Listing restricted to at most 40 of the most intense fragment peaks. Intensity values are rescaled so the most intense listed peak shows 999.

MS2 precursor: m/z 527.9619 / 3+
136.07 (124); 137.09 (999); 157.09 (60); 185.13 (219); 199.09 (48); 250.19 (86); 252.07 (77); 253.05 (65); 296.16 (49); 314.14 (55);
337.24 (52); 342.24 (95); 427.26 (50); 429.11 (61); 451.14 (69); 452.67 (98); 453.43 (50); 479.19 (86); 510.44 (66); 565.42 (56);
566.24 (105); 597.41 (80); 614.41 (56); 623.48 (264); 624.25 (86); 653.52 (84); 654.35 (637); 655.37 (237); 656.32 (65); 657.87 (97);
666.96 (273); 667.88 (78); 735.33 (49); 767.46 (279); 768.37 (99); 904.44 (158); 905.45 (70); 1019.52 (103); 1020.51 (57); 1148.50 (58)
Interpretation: IK(+8)SPEDHIGAVLER(+10)
Confidence: near certain
Other possibilities: -
Modifications: a heavy SILAC label on K2 and a heavy SILAC label on R14
Molecular formula: C56[13C]12H114N14[15N]6O22
Share of listed intensity explained: 60%
Source protein: Nucleolar GTP-binding protein 2 (GNL2, Q13823)
Measured neutral mass: 1580.864 Da
Residues the ladder does not order: I1-K2, A10-V11
Marked peaks:
y(1)	185.13
b(2)	250.19
y(2)-H2O	296.16
y(2)	314.14
b(3)	337.24
y(3)	427.26
y(8) 2+	452.67
y(9) 2+	510.44
y(10)-NH3 2+ or y(10)-H2O 2+	566.24
y(5)	597.41
y(11)-H2O 2+	614.41
y(11) 2+	623.48
y(6)	654.35
y(6) iso1	655.37
y(12)-H2O 2+	657.87
y(12) 2+	666.96
y(7)	767.46
y(7) iso1	768.37
y(8)	904.44
y(8) iso1	905.45
y(9)	1019.52
y(9) iso1	1020.51
y(10)	1148.50

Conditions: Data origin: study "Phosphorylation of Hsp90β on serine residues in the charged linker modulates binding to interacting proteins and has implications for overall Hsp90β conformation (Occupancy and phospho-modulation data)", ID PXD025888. The origin of the sample is Homo sapiens. Spectra from Orbitrap Fusion. Fragment masses are of low resolution, good to about 0.5 m/z.